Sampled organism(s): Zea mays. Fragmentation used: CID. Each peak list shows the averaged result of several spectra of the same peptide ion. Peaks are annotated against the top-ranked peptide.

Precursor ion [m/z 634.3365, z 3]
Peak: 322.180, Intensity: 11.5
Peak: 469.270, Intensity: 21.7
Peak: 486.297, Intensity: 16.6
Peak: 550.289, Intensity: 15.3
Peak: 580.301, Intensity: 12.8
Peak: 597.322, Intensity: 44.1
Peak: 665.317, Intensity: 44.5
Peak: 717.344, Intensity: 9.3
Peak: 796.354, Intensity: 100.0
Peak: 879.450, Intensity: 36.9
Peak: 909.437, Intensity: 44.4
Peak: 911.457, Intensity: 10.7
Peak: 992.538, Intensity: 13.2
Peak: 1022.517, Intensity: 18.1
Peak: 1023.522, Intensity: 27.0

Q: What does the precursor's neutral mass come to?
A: 1899.988 Da, the result of (m/z minus 1.00728) times 3.

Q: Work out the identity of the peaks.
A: 322.180 = y2, 469.270 = b4, 550.289 = y4, 580.301 = b5-17, 597.322 = b5, 665.317 = y5, 796.354 = y6, 879.450 = b8, 909.437 = y7, 992.538 = b9, 1022.517 = y8

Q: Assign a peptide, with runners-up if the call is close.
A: IQNLQPGQIIMDIDFR (high)

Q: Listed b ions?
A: b4, b5, b8 and b9.

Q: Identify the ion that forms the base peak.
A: That's y6 at m/z 796.354, in other words the last 6 residues (MDIDFR), charge 1+.

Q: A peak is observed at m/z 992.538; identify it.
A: The signal at m/z 992.538 is annotated b9: the first 9 residues (IQNLQPGQI), charge 1+.

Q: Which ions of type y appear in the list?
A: y2, y4, y5, y6, y7 and y8.